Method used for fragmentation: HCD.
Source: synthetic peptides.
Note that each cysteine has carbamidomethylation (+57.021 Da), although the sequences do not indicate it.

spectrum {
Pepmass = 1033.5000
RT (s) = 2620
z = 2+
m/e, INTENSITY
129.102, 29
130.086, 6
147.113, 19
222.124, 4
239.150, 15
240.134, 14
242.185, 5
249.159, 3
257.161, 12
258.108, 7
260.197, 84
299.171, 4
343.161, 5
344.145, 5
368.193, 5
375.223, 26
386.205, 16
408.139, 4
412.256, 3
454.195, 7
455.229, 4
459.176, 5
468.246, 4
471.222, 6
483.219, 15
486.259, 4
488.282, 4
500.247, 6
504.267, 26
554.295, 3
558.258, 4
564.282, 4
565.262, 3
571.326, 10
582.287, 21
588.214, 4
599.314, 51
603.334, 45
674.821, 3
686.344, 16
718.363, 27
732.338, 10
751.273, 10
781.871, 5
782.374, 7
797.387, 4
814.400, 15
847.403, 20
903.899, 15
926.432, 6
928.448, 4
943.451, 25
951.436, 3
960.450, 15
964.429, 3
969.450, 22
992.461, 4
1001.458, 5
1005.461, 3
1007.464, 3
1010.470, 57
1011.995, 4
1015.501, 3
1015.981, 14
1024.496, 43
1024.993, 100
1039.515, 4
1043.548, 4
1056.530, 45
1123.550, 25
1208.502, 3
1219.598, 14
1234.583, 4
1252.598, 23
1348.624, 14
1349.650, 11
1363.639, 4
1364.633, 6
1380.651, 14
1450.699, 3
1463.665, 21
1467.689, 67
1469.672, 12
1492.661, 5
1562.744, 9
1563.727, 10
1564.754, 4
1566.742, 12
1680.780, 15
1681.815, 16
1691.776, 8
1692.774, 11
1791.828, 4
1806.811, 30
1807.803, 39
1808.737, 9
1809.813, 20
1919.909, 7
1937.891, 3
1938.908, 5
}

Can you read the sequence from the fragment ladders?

The 2+ precursor at m/z 1033.5000 corresponds to a neutral mass of 2064.985 Da.

y ions read from the C-terminal end; the starting point is water plus a proton (19.018):
y1 147.113: +128.095 = K
y2 260.197: +113.084 = L/I
y3 375.223: +115.026 = D
y4 504.267: +129.044 = E
y5 603.334: +99.067 = V
y6 718.363: +115.029 = D
y7 847.403: +129.040 = E
y8 1010.470: +163.067 = Y
y9 1123.550: +113.080 = L/I
y10 1252.598: +129.048 = E
y11 1380.651: +128.053 = Q
y12 1467.689: +87.038 = S
y13 1566.742: +99.053 = V
y14 1680.780: +114.038 = N
y15 1809.813: +129.033 = E
y16 1937.891: +128.078 = Q
Whole peptide (MH+) minus the last y ion: 128.10 = K

Beginning at a proton (1.007), read the b ions from the N-terminus:
b2 257.161: +256.154 = a gap that could be K + Q
b3 386.205: +129.044 = E
b4 500.247: +114.042 = N
b5 599.314: +99.067 = V
b6 686.344: +87.030 = S
b7 814.400: +128.056 = Q
b8 943.451: +129.051 = E
b9 1056.530: +113.079 = L/I
b10 1219.598: +163.068 = Y
b11 1348.624: +129.026 = E
b12 1463.665: +115.041 = D
b13 1562.744: +99.079 = V
b14 1691.776: +129.032 = E
b15 1806.811: +115.035 = D
b16 1919.909: +113.098 = L/I
The last b ion falls 128.07 short of MH+ minus water, which corresponds to K

The peptide assignment is KQENVSQEIYEDVEDLK, for which the calculated mass is 2064.985 Da. The steps do not tell L from I, so the letters chosen there are not shown by the ladders.

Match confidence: 0.99
Identified fragments: 129.102 -> y1-H2O, 130.086 -> y1-NH3, 147.113 -> y1, 239.150 -> b2-H2O, 240.134 -> b2-NH3, 242.185 -> y2-H2O, 257.161 -> b2, 258.108 -> int(QE), 260.197 -> y2, 343.161 -> int(ENV), 344.145 -> int(EDV), 368.193 -> b3-H2O, 375.223 -> y3, 386.205 -> b3, 408.139 -> int(YED), 471.222 -> int(QENV), 483.219 -> b4-NH3, 486.259 -> y4-H2O, 500.247 -> b4, 504.267 -> y4, 582.287 -> b5-NH3, 599.314 -> b5, 603.334 -> y5, 674.821 -> b11++, 686.344 -> b6, 718.363 -> y6, 732.338 -> b12++, 781.871 -> b13++, 782.374 -> b13++ isotope, 797.387 -> b7-NH3, 814.400 -> b7, 847.403 -> y7, 903.899 -> b15++, 926.432 -> b8-NH3, 943.451 -> b8, 951.436 -> b16-H2O++, 960.450 -> b16++, 969.450 -> y16++, 992.461 -> y8-H2O, 1010.470 -> y8, 1024.496 -> precursor-H2O++, 1024.993 -> precursor-NH3++, 1039.515 -> b9-NH3, 1056.530 -> b9, 1123.550 -> y9, 1219.598 -> b10, 1234.583 -> y10-H2O, 1252.598 -> y10, 1348.624 -> b11, 1363.639 -> y11-NH3, 1364.633 -> y11-NH3 isotope, 1380.651 -> y11, 1463.665 -> b12, 1467.689 -> y12, 1562.744 -> b13, 1566.742 -> y13, 1680.780 -> y14, 1691.776 -> b14, 1692.774 -> b14 isotope, 1791.828 -> y15-H2O, 1806.811 -> b15, 1807.803 -> b15 isotope, 1809.813 -> y15, 1919.909 -> b16, 1937.891 -> y16, 1938.908 -> y16 isotope